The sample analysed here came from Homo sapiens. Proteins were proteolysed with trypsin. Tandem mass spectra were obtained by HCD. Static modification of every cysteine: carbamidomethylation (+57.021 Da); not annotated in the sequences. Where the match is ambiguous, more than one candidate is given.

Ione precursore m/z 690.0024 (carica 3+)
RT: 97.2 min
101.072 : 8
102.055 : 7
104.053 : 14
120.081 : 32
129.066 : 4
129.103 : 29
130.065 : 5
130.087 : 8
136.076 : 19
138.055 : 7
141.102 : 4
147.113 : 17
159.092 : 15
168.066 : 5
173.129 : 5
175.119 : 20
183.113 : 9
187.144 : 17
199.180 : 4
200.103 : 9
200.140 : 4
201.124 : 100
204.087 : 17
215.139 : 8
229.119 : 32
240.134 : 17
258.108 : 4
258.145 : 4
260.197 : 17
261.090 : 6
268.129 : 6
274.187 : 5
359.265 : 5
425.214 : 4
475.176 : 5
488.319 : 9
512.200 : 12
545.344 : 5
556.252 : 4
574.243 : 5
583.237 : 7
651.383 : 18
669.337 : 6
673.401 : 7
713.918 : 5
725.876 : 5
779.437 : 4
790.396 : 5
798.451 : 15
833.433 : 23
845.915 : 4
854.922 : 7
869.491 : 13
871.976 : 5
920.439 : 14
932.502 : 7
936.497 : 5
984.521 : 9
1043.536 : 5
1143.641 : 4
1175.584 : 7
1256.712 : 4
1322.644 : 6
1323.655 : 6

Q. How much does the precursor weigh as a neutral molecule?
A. 2066.985 Da = 3 × (m/z − 1.00728).

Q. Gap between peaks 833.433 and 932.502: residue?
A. The step is 99.069; valine (V) has residue mass 99.068 and matches it.

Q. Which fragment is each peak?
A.
147.113 → y1+
260.197 → y2+
359.265 → y3+
545.344 → y4+
673.401 → y5+
833.433 → y6+
932.502 → y7+
1175.584 → y9+
1322.644 → y10+
725.876 → y11++
790.396 → y12++
854.922 → y13++
920.439 → y14++
229.119 → b2+
129.103 → y1-H2O+
130.087 → y1-NH3+
1043.536 → y8-NH3+
845.915 → y13-H2O++
201.124 → a2+
240.134 → EK-H2O internal
258.145 → EK internal
261.090 → ME internal
475.176 → CQW internal
574.243 → VCQW internal
101.072 → imm Q
102.055 → imm E
104.053 → imm M
120.081 → imm F
159.092 → imm W
1323.655 → y10+ M+1

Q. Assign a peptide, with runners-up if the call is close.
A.
- DLMEEKFDQVCQWVLK [confident]

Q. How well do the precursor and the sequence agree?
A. The theoretical value, m/z 690.0008, yields a relative error of +2.3 ppm.

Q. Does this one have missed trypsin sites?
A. Missed after K6; count 1.

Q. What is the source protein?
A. Serine/threonine-protein kinase mTOR (MTOR, P42345), residues 364 to 379.